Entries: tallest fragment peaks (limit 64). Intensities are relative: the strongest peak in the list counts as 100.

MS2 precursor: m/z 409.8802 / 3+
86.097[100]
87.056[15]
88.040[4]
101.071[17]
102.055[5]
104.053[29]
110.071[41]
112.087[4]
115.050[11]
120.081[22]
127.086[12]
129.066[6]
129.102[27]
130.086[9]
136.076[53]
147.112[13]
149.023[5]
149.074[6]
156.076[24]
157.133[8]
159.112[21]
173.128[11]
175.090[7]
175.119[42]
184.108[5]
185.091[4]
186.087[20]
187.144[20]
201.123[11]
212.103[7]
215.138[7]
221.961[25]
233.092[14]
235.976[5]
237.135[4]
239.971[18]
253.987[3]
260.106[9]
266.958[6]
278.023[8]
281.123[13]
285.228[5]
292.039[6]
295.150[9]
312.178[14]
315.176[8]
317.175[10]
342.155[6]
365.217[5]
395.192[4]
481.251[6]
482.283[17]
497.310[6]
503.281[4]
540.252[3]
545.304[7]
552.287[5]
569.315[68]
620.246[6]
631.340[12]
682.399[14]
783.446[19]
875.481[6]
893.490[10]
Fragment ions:
* 86.097 = imm L/I
* 87.056 = a2
* 101.071 = imm Q
* 104.053 = imm M
* 110.071 = imm H
* 112.087 = imm R-NH3
* 115.050 = b2
* 129.066 = internal GA
* 173.128 = internal IS-CO
* 175.119 = y1
* 186.087 = b3
* 187.144 = internal TI-CO
* 201.123 = internal IS
* 215.138 = internal TI
* 237.135 = internal VH
* 260.106 = internal MQ
* 295.150 = y2-NH3
* 312.178 = y2
* 482.283 = y4
* 552.287 = y5-NH3
* 569.315 = y5
* 682.399 = y6
* 783.446 = y7
* 893.490 = y8-H2O
Putative peptide: GGAMQTISAVHR - very high, 99%
Formula: C50H86N18O16S
Calculated monoisotopic mass: 1226.6190 Da
Cleavages seen: 8 of 11
Source protein: Paramyosin (A0A3Q0KIL4)
Location: 628-639
Organism: Schistosoma mansoni
Neutral mass: 1226.619 Da

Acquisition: Source organism: Schistosoma mansoni. Recorded for this sample: material: male head; time: adult, 45 days after mouse infection; sex: male. Proteolysis was carried out with trypsin.